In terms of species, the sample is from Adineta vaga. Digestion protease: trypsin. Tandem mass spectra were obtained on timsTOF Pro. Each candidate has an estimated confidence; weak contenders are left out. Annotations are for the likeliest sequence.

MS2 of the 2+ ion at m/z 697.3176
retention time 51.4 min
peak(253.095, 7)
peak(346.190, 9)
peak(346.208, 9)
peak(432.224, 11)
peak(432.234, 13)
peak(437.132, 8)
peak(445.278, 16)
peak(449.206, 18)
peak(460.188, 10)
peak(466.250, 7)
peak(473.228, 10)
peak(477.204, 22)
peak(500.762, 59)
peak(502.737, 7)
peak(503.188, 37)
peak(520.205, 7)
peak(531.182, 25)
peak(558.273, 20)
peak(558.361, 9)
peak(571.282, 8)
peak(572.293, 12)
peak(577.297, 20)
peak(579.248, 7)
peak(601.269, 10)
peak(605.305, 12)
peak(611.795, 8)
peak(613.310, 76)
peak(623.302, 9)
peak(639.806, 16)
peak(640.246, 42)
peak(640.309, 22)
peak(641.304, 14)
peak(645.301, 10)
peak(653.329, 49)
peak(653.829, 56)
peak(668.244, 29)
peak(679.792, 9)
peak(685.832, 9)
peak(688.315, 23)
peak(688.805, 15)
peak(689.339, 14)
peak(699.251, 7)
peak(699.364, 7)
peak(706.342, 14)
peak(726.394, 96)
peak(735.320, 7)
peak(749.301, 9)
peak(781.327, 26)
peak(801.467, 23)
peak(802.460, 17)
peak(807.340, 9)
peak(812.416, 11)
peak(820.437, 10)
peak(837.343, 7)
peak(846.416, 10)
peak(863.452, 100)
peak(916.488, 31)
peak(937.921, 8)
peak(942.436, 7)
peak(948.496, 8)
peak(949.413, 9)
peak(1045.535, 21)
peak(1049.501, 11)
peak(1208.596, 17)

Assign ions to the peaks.
613.31 -> y4 | 726.39 -> y5 +I | 863.45 -> y6 +H | 432.23 -> y6²⁺ | 500.76 -> y7²⁺ +H | 558.27 -> y8²⁺ +D | 639.81 -> y9²⁺ +Y | 531.18 -> b4 | 668.24 -> b5 +H | 781.33 -> b6 +I | 503.19 -> a4 | 640.25 -> a5 | 688.32 -> parent-H2O²⁺ | 688.81 -> parent-NH3²⁺ | 253.10 -> DH internal | 640.31 -> y9²⁺ 13C

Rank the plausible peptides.
DYDHHIFQYR 99%